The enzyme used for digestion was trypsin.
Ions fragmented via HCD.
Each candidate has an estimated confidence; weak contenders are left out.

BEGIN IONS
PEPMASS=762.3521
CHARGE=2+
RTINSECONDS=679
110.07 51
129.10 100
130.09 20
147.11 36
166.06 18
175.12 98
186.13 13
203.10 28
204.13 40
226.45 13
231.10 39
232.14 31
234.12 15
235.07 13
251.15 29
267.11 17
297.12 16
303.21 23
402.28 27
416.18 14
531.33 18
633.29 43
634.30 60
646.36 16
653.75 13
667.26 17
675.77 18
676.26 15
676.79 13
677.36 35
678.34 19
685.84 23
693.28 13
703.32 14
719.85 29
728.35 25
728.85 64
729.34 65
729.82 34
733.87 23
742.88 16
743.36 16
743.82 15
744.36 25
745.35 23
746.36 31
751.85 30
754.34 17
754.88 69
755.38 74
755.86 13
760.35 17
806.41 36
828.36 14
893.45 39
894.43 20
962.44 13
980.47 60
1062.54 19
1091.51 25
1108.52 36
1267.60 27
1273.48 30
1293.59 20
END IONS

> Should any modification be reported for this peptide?
No modification to report.

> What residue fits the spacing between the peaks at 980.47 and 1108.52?
The gap is 128.05, which matches glutamine (Q), residue mass 128.06.

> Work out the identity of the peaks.
mz,ion
175.12,y1 +R
232.14,y2 +G
677.36,y7
806.41,y8 +E
893.45,y9 +S
980.47,y10 +S
1108.52,y11 +Q
1293.59,y13 +GQ
231.10,b2 +TE
416.18,b4 +GQ
962.44,y10-H2O
1091.51,y11-NH3
703.32,y14-NH3^2+
203.10,a2

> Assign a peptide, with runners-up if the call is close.
- TEGQQSSESSGTIGR (prob. 99%)

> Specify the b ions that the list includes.
b2 and b4.

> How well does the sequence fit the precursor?
The error is +2.4 ppm relative to the theoretical m/z of 762.3502.